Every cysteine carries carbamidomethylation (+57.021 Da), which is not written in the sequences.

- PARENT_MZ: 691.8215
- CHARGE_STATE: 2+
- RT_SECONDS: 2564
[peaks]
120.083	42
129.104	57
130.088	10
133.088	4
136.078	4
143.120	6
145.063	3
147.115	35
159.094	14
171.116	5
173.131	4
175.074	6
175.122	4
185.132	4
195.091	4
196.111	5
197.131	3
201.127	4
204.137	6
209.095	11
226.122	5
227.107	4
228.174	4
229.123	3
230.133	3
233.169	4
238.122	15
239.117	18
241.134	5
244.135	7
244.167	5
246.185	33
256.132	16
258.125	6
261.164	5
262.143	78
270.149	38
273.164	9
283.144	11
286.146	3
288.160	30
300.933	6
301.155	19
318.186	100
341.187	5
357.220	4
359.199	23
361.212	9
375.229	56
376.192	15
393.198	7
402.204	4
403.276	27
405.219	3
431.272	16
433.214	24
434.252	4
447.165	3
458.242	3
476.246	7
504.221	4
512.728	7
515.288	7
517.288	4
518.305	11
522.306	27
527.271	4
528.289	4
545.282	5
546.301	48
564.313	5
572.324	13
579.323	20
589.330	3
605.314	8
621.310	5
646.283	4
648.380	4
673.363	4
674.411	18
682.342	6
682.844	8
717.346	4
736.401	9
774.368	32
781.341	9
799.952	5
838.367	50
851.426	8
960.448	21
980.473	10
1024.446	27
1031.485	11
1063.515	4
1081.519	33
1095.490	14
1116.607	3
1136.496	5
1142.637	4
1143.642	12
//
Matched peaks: 159.094: immonium W, 175.074: b2, 175.122: y1, 270.149: b3-H2O, 288.160: b3, 341.187: b4-H2O, 359.199: b4, 393.198: y3, 458.242: y4-CH4SO, 504.221: y8-NH3++, 512.728: y8++, 517.288: a5, 527.271: b5-H2O, 545.282: b5, 621.310: y5, 717.346: y6-CH4SO, 774.368: y7-CH4SO, 781.341: y6, 838.367: y7, 960.448: y8-CH4SO, 1024.446: y8, 1031.485: y9-CH4SO, 1095.490: y9
Proposed peptide: SSIAWGCVEAM[Oxidation]R (prob. 0.99)
Explained intensity: 24%
Bond coverage: 8 of 11
Source protein: Enoyl-[acyl-carrier-protein] reductase [NADH] (fabI, A0A2R7ZUC7)
Protein positions: 19-30
Protein's organism: Carnobacterium divergens
Measured neutral mass: 1381.628 Da

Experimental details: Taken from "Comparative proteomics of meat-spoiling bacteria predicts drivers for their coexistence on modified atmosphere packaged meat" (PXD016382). Sample conditions: material: bacterial cells; medium: meat simulation medium; time: exponential growth phase. Proteolysis was carried out with trypsin. For these measurements the instrument was Q Exactive HF-X and fragmentation was done by HCD.